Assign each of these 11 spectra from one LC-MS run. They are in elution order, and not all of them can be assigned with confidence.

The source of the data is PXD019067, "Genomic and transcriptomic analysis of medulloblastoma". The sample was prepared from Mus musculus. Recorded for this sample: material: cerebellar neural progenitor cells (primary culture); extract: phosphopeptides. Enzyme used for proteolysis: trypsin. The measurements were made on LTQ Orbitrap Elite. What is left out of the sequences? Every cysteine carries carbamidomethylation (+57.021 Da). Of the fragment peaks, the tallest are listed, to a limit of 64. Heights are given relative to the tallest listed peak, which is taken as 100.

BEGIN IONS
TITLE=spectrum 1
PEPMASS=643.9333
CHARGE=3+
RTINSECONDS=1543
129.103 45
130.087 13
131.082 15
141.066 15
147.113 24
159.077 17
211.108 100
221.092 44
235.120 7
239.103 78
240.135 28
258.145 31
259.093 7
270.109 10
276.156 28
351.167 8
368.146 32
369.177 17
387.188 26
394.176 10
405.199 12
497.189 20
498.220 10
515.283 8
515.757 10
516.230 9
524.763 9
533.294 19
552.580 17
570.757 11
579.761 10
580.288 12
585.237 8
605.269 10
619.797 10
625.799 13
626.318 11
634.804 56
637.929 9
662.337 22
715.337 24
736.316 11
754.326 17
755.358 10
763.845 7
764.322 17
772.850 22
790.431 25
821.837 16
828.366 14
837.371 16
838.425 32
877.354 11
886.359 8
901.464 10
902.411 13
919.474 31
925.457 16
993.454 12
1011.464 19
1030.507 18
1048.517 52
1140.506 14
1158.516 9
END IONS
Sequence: GTEDGSGS[Phospho]PHSPPHLCSK, 75%; alternatively GTEDGS[Phospho]GSPHSPPHLCSK, 15%
The doubt is over which residue is modified.
Observed mass: 1928.778 Da
Interpreted peaks (first sequence):
ion	m/z
y1-18	129.10
y1-17	130.09
a2	131.08
b2-18	141.07
y1	147.11
b2	159.08
b3-18	270.11
y3	394.18
y10(2+)	580.29
parent-18(3+)	637.93
y14-98(2+)	715.34
y14(2+)	764.32
y15-98(2+)	772.85
y15(2+)	821.84
y16-98(2+)	837.37
y7	838.43
y16-18(2+)	877.35
y16(2+)	886.36
y8	925.46

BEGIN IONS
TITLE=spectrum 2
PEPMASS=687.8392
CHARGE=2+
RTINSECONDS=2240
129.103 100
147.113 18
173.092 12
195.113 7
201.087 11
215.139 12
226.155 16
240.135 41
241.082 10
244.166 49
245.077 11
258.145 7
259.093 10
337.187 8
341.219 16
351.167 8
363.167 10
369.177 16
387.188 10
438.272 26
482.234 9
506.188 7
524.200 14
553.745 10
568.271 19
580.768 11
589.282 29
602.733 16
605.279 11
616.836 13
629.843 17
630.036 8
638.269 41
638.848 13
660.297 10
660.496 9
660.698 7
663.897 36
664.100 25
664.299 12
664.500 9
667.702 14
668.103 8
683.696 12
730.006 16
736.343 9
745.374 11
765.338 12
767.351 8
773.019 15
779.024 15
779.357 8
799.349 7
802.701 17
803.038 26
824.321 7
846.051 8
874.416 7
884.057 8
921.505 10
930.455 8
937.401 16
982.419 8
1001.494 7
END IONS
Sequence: KGTS[Phospho]PGSELPPPK, 65%; alternatively KGT[Phospho]SPGSELPPPK, 35%
The doubt is over which residue is modified.
Observed mass: 1373.664 Da
Interpreted peaks (first sequence):
ion	m/z
y1-18	129.10
y1	147.11
y2-18	226.16
y2	244.17
y3	341.22
y4	438.27
parent-98(2+)	638.85
b8	824.32
y9	921.51
b9	937.40

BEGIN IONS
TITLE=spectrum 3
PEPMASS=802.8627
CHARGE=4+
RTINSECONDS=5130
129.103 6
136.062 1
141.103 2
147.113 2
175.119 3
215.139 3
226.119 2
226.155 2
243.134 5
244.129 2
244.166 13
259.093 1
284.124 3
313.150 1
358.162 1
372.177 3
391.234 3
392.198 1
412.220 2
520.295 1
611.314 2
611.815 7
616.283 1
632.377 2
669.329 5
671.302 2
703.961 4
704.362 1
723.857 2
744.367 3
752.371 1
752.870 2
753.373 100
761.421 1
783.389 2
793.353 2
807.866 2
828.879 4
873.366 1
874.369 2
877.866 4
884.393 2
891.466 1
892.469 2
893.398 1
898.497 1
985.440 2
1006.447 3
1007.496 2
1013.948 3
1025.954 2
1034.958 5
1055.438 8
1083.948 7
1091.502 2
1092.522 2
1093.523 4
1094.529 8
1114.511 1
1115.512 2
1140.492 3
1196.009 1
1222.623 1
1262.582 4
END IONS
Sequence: LEEVTAGTQLGPEEPCEQEDDNRS[Phospho]LRR, 90%
Theoretical neutral mass: 3207.4140 Da
Bond coverage: 7 of 26
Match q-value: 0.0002
Observed mass: 3207.422 Da
Stretches of unproven order: L1-E2, V4-Q9, P12-E14, P15-R26
Interpreted peaks:
ion	m/z
y1	175.12
a2	215.14
b2	243.13
internal GPE	284.12
internal EEV	358.16
b3	372.18
y16(3+)	703.96
b8-18	783.39
y13-98(2+)	828.88
y13(2+)	877.87
y14-98(2+)	893.40
y7-98	898.50
y16-98(2+)	1006.45
y17-98(2+)	1034.96
y16(2+)	1055.44
y17(2+)	1083.95
y18-98(2+)	1091.50
y18(2+)	1140.49
y19-17(2+)	1196.01

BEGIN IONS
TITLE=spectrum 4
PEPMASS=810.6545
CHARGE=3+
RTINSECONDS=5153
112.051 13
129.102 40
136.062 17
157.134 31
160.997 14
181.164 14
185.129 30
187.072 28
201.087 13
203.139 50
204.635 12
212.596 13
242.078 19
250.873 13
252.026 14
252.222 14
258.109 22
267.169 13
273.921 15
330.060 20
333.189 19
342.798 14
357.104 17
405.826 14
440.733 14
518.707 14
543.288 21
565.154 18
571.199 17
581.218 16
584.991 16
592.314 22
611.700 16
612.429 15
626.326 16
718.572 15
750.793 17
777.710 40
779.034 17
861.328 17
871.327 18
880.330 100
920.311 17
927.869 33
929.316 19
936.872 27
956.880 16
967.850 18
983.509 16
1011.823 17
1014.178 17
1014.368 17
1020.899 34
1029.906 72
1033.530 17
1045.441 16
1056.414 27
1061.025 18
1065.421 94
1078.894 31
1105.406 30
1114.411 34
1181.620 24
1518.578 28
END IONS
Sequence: EKREEEEDNEDDGS[Phospho]DLGEALA, 85%
Theoretical neutral mass: 2428.9391 Da
Bond coverage: 7 of 20
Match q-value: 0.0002
Observed mass: 2428.942 Da
Stretches of unproven order: E1-E4, E5-D8, N9-D12, G13-D15, L16-G17, L20-A21
Interpreted peaks:
ion	m/z
y2-18	185.13
y2	203.14
internal GEA	258.11
b4	543.29
b12-18(2+)	750.79
b15-98(2+)	880.33
b15-18(2+)	920.31
b15(2+)	929.32
b16-98(2+)	936.87
b17(2+)	1014.37
b18-98(2+)	1029.91
b8	1045.44
b19-98(2+)	1065.42
b18(2+)	1078.89
b19-18(2+)	1105.41
b19(2+)	1114.41
b12	1518.58

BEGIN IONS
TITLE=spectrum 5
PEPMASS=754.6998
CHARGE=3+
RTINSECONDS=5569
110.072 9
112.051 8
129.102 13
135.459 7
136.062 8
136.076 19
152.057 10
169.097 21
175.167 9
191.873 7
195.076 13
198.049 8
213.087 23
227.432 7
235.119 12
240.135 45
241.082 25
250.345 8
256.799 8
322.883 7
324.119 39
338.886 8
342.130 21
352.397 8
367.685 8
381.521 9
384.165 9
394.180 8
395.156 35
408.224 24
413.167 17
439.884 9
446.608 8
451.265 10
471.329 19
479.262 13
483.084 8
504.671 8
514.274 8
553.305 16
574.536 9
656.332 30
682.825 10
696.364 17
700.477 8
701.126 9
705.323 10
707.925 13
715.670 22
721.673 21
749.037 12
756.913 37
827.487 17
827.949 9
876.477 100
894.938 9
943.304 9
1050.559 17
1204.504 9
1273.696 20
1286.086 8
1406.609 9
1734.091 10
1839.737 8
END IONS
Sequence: [Acetyl]-S[Phospho]ETAPAAPAAPAPVEKT[Phospho]PVKK, 70%; alternatively [Acetyl]-SET[Phospho]APAAPAAPAPVEKT[Phospho]PVKK, 20%
The doubt is over which residue is modified.
Observed mass: 2261.078 Da
Interpreted peaks (first sequence):
ion	m/z
y1-18	129.10
internal APA	240.14
b2-98	241.08
b3-98	342.13
internal PAAPA	408.22
b4-98	413.17
y4	471.33
internal PAAPAA	479.26
y9(2+)	553.31
y14-98(2+)	707.93
y14(2+)	756.91
y17-98(2+)	827.49
y16(2+)	827.95
y17(2+)	876.48
y11	1273.70

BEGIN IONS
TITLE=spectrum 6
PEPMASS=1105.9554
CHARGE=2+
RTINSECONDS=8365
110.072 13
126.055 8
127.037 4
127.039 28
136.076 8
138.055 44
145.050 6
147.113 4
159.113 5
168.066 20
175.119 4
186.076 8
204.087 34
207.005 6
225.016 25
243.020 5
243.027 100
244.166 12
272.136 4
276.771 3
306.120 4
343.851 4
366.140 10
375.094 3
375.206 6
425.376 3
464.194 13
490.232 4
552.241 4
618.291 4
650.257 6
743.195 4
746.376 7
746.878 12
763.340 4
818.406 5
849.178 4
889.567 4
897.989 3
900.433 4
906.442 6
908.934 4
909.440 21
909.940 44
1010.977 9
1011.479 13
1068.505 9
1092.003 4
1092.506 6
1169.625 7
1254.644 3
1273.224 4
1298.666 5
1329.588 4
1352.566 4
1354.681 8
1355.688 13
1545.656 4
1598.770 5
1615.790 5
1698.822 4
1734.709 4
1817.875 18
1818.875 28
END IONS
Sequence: S[Phospho]VASNQSEMEYSSLQDMPK, 40%; alternatively SVASNQS[Phospho]EMEYSSLQDMPK, 35%; alternatively SVAS[Phospho]NQSEMEYSSLQDMPK, 10%
The doubt is over which residue is modified.
Observed mass: 2209.896 Da
Interpreted peaks (first sequence):
ion	m/z
Imm-Y	136.08
y1	147.11
y2	244.17
y3	375.21
y4	490.23
y5	618.29
y7	818.41
y9	1068.51

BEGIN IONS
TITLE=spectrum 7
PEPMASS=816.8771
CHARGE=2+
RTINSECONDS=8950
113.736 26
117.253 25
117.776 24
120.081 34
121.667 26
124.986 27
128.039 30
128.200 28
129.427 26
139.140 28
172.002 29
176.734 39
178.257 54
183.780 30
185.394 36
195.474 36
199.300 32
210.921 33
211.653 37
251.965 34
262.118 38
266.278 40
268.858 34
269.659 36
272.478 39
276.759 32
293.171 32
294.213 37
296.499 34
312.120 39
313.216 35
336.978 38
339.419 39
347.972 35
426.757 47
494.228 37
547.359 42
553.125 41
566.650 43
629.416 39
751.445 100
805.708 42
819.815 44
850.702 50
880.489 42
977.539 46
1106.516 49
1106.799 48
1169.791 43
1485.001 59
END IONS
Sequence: LPT[Phospho]PS[Phospho]PEPPPSVVR, 60%
Observed mass: 1631.740 Da
Interpreted peaks:
ion	m/z
y7	751.45
y8	880.49
y9	977.54

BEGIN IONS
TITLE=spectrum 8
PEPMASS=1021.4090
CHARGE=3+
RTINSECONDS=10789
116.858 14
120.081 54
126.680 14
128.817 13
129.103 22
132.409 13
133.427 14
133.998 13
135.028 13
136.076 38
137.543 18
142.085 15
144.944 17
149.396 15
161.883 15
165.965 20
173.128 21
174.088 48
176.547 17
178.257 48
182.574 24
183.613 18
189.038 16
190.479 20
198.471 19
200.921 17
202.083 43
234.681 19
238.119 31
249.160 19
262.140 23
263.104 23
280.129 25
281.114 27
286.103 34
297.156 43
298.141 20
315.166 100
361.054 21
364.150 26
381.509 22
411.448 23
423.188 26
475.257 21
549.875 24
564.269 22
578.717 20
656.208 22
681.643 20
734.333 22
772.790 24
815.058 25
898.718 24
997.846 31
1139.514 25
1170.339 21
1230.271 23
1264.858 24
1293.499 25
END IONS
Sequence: NSLYSTDFIVFNDNDGS[Phospho]DDENDDKDK, 40%; alternatively NSLYST[Phospho]DFIVFNDNDGSDDENDDKDK, 10%; alternatively NSLYS[Phospho]TDFIVFNDNDGSDDENDDKDK, 10%
The doubt is over which residue is modified.
Observed mass: 3061.205 Da
Interpreted peaks (first sequence):
ion	m/z
Imm-F	120.08
y1-18	129.10
Imm-Y	136.08
a2	174.09
b2	202.08
y2	262.14
b3-18	297.16
b3-17	298.14
b3	315.17
internal TDF	364.15
y7-18(2+)	423.19
internal DFIV	475.26
y6	734.33

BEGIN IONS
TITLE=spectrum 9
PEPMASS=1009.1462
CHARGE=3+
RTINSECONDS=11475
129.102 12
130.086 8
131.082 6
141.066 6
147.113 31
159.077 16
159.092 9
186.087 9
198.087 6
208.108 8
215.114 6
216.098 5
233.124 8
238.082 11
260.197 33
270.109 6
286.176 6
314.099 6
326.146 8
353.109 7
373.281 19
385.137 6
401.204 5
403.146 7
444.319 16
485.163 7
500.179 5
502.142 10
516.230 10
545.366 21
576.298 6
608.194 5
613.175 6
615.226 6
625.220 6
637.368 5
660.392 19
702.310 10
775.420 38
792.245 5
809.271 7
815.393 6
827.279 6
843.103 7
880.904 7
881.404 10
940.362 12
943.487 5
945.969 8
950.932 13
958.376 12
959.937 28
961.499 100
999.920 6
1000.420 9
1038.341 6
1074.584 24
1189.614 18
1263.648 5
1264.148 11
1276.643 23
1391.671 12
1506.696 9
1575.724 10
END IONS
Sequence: TGSSS[Phospho]PPGGLSKPGSQLDSMLGSLQSDLNK, 35%; alternatively TGS[Phospho]SSPPGGLSKPGSQLDSMLGSLQSDLNK, 5%; alternatively TGSS[Phospho]SPPGGLSKPGSQLDSMLGSLQSDLNK, 5%; alternatively TGSSSPPGGLSKPGSQLDS[Phospho]MLGSLQSDLNK, 5%
The doubt is over which residue is modified.
Observed mass: 3024.417 Da
Interpreted peaks (first sequence):
ion	m/z
y1-18	129.10
y1-17	130.09
y2(2+)	131.08
b2-18	141.07
y1	147.11
b2	159.08
y5	576.30
y9-18	943.49
y9	961.50
y10	1074.58
y25(2+)	1263.65
y25(2+) iso1	1264.15

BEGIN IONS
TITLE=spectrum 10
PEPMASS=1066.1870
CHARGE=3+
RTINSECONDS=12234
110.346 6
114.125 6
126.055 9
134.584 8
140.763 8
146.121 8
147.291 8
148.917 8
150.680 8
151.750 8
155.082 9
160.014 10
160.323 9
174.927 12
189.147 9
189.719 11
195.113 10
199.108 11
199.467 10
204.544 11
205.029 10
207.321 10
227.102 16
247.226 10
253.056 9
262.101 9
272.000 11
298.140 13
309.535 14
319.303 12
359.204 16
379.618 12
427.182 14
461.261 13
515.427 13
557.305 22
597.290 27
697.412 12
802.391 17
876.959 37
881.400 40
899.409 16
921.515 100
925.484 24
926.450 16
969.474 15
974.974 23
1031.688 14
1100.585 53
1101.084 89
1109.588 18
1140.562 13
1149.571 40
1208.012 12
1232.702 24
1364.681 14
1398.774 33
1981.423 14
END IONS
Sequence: GSGTPEAEGLPPVGPPPCPS[Phospho]PTLPGPLPTPSR, 90%
Theoretical neutral mass: 3195.5312 Da
Bond coverage: 5 of 31
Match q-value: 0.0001
Observed mass: 3195.539 Da
Stretches of unproven order: G1-L10, P11-S20, P21-L23, P24-L27, P28-T29, P30-R32
Interpreted peaks:
ion	m/z
internal GP	155.08
internal PP	195.11
internal TP	199.11
internal PE	227.10
internal PEA	298.14
y3	359.20
internal PEAE	427.18
y9(2+)	461.26
y5	557.31
internal PEAEGL	597.29
y17-98(2+)	876.96
b10-18	881.40
b10	899.41
y9	921.52
y18-98(2+)	925.48
y22-98(2+)	1100.59
y22-98(2+) iso1	1101.08
y22-18(2+)	1140.56
y22(2+)	1149.57
y12	1232.70
y14-98	1398.77

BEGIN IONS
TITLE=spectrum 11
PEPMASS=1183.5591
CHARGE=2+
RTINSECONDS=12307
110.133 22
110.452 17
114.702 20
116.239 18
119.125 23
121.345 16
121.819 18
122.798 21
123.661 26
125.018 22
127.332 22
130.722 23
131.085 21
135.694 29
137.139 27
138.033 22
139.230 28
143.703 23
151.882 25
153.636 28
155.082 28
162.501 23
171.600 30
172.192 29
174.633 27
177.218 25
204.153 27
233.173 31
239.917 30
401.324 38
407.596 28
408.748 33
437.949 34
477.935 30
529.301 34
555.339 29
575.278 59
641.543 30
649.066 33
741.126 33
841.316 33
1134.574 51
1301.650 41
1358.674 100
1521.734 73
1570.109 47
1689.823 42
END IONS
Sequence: GPLELS[Phospho]PAYGPPGSALGFPESSR, 90%
Theoretical neutral mass: 2365.0991 Da
Bond coverage: 6 of 22
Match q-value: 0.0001
Observed mass: 2365.104 Da
Stretches of unproven order: G1-P2, L3-S6, P7-A8, P11-F18, P19-R23
Interpreted peaks:
ion	m/z
b2	155.08
y5	575.28
parent-98(2+)	1134.57
y13	1301.65
y14	1358.67
y15	1521.73
y17	1689.82